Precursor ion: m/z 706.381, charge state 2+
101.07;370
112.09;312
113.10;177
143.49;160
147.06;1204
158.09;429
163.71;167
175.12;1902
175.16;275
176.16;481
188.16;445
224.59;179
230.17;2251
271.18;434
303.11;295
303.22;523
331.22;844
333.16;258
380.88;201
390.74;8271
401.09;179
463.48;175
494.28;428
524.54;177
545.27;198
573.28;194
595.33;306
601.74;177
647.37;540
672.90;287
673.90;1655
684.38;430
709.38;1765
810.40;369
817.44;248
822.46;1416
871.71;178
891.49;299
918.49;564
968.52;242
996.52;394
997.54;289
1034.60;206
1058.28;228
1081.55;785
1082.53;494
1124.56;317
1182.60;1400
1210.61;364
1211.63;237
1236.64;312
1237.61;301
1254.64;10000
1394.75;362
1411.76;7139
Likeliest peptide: (tmt)-TYTNLC(pam)QLR
Match confidence: secure
Modified residues: a TMT 6/10/11-plex tag on the N-terminus and propionamide on C6
Backbone bonds with an ion: 7 of 8
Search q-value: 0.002
From protein: Serine protease HTRA1 (Htra1, Q9R118)
Residues: 125-133
Protein's organism: Mus musculus
Observed mass: 1410.747 Da
Fragment ions:
  175.12 y(1)
  817.44 y(6)
  918.49 y(7)
  1081.55 y(8)
  331.22 b(1)
  494.28 b(2)
  595.33 b(3)
  709.38 b(4)
  822.46 b(5)
  1124.56 b(7)
  158.09 y(1)-NH3
  271.18 y(2)-NH3
  573.28 y(4)-NH3
  303.22 a(1)
  1411.76 precursor
  101.07 imm. Q
  112.09 imm. R-NH3
  230.17 intact tag

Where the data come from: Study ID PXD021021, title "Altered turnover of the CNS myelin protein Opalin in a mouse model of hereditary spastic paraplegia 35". Species of origin: Mus musculus. Conditions of this sample: material: brain myelin; mixed conditions: wild type and FA2H knockout at 6, 13 and 17 months. The peptides come from proteins digested with trypsin. MS/MS acquired on LTQ Orbitrap Velos. Multiply charged fragments may be listed at their singly charged m/z, since the data were charge-deconvoluted.